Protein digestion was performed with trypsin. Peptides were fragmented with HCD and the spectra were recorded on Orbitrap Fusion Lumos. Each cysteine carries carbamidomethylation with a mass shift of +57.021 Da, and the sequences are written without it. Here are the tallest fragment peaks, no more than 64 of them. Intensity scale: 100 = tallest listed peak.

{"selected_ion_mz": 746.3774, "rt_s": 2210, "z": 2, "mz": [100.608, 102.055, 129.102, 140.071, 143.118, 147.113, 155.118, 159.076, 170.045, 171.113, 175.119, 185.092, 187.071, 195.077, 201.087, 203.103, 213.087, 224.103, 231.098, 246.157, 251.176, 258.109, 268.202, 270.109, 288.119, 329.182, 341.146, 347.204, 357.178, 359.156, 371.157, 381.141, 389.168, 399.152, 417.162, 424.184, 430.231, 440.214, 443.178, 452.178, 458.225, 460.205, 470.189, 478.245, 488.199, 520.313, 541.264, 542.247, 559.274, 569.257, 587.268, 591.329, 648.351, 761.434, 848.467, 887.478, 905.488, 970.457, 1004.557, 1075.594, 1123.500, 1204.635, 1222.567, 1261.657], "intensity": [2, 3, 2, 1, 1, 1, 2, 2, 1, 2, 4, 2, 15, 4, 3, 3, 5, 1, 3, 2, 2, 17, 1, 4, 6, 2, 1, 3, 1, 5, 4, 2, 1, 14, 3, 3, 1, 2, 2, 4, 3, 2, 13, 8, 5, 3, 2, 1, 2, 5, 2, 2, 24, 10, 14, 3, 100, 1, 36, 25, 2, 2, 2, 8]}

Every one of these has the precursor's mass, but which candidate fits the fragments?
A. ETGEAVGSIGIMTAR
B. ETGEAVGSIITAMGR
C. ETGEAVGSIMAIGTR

Which one? A, ETGEAVGSIGIMTAR.

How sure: 0.99
Fragment annotation:
a1: 102.055
AV-CO internal: 143.118
TG internal: 159.076
AV internal: 171.113
y1: 175.119
GE internal: 187.071
EA internal: 201.087
a2: 203.103
b2-H2O: 213.087
b2: 231.098
y2: 246.157
GEA internal: 258.109
b3-H2O: 270.109
b3: 288.119
y3: 347.204
GEAV internal: 357.178
TGEA internal: 359.156
a4: 389.168
b4-H2O: 399.152
b4: 417.162
a5: 460.205
b5-H2O: 470.189
y4: 478.245
b5: 488.199
a6: 559.274
b6-H2O: 569.257
b6: 587.268
y5: 591.329
y6: 648.351
y7: 761.434
y8: 848.467
y9-H2O: 887.478
y9: 905.488
y10: 1004.557
y11: 1075.594
y12: 1204.635
y13: 1261.657